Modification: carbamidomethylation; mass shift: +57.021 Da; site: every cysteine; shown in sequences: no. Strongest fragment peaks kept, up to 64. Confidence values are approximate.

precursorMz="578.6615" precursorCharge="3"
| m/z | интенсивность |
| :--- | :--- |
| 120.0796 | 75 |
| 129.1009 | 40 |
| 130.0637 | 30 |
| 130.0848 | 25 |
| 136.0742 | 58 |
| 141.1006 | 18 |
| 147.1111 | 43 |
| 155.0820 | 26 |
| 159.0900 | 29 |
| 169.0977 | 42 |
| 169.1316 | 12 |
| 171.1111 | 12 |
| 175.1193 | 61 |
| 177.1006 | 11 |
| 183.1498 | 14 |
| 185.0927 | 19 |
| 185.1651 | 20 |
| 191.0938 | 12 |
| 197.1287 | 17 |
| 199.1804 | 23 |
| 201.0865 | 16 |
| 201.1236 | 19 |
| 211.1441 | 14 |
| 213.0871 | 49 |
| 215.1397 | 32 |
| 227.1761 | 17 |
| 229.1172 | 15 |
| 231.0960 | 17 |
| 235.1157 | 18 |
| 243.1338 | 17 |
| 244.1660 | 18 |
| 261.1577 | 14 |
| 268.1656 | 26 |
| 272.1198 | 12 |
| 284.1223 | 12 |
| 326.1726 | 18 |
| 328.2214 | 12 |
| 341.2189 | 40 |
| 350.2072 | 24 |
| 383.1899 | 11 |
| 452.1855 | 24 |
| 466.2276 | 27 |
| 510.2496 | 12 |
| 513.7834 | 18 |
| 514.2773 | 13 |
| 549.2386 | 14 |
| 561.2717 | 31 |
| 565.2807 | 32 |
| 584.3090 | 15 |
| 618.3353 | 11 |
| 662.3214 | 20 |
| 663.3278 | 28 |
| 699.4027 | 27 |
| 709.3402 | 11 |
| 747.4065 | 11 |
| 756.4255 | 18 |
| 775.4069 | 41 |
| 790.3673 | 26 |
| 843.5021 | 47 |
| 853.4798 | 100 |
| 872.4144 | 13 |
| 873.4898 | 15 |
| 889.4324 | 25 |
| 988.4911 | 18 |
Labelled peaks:
129.1009: y(1)-H2O
130.0848: y(1)-NH3
147.1111: y(1)
215.1397: a(2)
243.1338: b(2)
326.1726: b(3)-H2O
328.2214: y(3)-NH3
350.2072: y(7)++
699.4027: y(7)
756.4255: y(8)
853.4798: y(9)
Ranking: {"LETILVPDPGPGEAVVK": "high"}
Formula: C79H132N18O25
Calculated monoisotopic mass: 1732.9611 Da
From protein: S-(Hydroxymethyl)mycothiol dehydrogenase (SRIMR7_27450, A0ABY3Z6Y7)
Residues whose order the peaks leave open: L1-E2, T3-D8, P11-V16

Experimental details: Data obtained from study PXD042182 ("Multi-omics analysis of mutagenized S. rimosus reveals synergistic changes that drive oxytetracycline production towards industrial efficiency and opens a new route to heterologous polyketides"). The sample analysed here came from Streptomyces rimosus subsp. rimosus. Conditions of this sample: material: cells. Proteins were cut into peptides with trypsin. Instrument for these spectra: Q Exactive HF. Charge deconvolution was applied to those fragments whose charge was readable.